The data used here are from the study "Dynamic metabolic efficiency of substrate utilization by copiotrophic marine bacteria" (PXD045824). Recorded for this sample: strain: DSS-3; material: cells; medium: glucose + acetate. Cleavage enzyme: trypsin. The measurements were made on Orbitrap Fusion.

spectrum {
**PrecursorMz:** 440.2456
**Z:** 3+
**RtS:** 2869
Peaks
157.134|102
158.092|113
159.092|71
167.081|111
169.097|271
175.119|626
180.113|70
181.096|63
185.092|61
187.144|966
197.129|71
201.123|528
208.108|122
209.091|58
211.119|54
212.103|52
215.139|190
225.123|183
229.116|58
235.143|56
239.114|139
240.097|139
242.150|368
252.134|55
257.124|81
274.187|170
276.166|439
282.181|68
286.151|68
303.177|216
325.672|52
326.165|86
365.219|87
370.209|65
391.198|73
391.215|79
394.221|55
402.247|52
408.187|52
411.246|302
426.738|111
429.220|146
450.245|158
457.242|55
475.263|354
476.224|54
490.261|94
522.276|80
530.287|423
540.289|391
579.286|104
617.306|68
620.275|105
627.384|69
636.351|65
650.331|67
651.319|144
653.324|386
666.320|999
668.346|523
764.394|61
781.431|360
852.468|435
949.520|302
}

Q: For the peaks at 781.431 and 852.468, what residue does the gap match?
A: The residue mass of alanine (A) is 71.037, which matches the gap of 71.037.

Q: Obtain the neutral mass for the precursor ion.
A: 1317.715 Da, i.e. (m/z − 1.00728) × 3.

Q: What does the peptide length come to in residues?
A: 11 residues.

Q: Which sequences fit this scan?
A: IQQPALQEHVR
Posterior probability: 99%
Not ruled out: none close

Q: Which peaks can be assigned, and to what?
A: 175.119 y1, 668.346 y5, 852.468 y7, 530.287 y9-H2O++, 540.289 y4, 242.150 b2, 781.431 y6, 475.263 y8++, 949.520 y8, 411.246 y3, 169.097 internal-PA, 225.123 b2-NH3, 274.187 y2, 651.319 y5-NH3, 158.092 y1-NH3, 426.738 y7++, 326.165 y5-NH3++, 257.124 internal-QQ, 522.276 y4-H2O, 391.215 y6++, 282.181 internal-PAL, 650.331 y5-H2O, 370.209 b3, 394.221 y3-NH3, 325.672 y5-H2O++

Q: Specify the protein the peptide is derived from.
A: Guanylate kinase (gmk, Q5LS25, Ruegeria pomeroyi), residues 193 to 203.

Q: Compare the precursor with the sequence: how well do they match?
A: The calculated m/z is 440.2457, so the error is -0.3 ppm.